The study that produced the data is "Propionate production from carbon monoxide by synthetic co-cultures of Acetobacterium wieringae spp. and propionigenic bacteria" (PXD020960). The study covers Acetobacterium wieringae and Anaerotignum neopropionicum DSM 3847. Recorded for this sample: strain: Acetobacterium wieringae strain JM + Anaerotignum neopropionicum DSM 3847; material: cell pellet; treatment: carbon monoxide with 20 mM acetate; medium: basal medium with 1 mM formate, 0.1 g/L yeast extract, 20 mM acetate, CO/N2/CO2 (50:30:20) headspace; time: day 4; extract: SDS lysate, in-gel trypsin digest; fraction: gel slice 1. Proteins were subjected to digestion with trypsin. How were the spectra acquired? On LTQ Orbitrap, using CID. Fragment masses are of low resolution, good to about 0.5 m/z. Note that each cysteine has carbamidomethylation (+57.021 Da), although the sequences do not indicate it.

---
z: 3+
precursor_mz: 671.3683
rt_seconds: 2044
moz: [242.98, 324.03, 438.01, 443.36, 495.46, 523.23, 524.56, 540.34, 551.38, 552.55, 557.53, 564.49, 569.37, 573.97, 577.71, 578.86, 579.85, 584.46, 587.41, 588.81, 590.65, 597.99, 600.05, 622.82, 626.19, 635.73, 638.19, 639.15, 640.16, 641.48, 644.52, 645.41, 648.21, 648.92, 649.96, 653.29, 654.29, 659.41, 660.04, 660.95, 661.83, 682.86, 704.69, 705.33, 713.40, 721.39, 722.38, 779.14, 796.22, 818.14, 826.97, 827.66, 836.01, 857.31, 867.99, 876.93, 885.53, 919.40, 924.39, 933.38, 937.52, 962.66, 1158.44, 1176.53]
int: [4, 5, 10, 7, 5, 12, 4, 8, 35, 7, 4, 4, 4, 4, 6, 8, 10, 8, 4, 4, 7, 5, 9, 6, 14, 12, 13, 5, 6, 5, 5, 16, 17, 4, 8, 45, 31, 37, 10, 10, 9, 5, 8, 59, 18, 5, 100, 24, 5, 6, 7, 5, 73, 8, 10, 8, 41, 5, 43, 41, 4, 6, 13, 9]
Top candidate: ELVNLSSAHVGSLGGIM[Oxidation]AIK
Confidence: 0.99
Modifications: oxidation on M17 | Elemental formula: C87H150N24O28S | Mass error: +2.9 ppm | Backbone bonds with an ion: 10 of 19 | Precursor neutral mass: 2011.083 Da
Fragment assignments:
  551.38 b(5)-H2O
  552.55 b(5)-H2O M+1
  569.37 b(5)
  588.81 b(12)-H2O 2+
  597.99 b(12) 2+
  600.05 y(12) 2+
  635.73 y(13) 2+
  645.41 b(13)-H2O 2+
  648.21 y(6)
  682.86 b(14) 2+
  705.33 y(7)
  713.40 y(15)-H2O 2+
  722.38 y(15) 2+
  779.14 y(16) 2+
  836.01 y(17) 2+
  867.99 b(18)-H2O 2+
  885.53 y(18) 2+
  924.39 b(19)-H2O 2+
  962.66 y(10)
  1176.53 b(12)-H2O